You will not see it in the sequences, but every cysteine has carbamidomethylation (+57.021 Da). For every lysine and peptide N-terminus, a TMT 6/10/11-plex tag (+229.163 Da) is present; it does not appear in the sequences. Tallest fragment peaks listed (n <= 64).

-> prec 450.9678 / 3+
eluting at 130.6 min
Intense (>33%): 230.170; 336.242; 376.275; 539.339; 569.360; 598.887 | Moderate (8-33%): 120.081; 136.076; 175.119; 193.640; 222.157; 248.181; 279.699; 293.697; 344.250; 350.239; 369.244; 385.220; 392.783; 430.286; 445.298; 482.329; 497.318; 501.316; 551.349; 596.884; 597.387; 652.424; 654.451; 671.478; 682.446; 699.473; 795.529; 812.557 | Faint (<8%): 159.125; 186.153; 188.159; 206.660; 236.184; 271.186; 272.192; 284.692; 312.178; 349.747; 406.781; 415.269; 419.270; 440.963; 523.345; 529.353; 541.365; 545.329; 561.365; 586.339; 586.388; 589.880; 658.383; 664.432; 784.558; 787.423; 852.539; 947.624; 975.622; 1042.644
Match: RLSLLYK
Reliability: 0.99
PTMs: only the fixed ones
Precursor mass error: +1.1 ppm
Bonds covered: 6 of 6
Taxon: Homo sapiens
Precursor neutral mass: 1349.882 Da
Residues the ladder does not order: none
Assignments:
y2 539.339
y1 376.275
whole tag 230.170
b3-NH3 569.360
Imm-Y 136.076
b4-NH3 682.446
y3 652.424
b3++ 293.697
a4 671.478
b4 699.473
b1++ 193.640
b5 812.557
b2-NH3 482.329
b5-NH3 795.529
b4++ 350.239
a6 947.624
a5 784.558
b3-H2O++ 284.692
b5++ 406.781
y5 852.539
b3 586.388
b6 975.622

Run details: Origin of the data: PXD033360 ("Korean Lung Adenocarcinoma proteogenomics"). Sample origin: Homo sapiens. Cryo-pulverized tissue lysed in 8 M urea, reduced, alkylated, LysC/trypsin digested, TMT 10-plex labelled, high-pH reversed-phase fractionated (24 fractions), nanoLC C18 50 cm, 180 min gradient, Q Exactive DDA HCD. Sample conditions: material: lung tissue; clinical group: never-smoker lung adenocarcinoma without EGFR or ALK alteration; extract: tryptic peptides, high-pH reversed-phase fraction, global proteome; fraction: 7. Peptides were produced with trypsin as the protease. For these measurements the instrument was Q Exactive and fragmentation was done by HCD.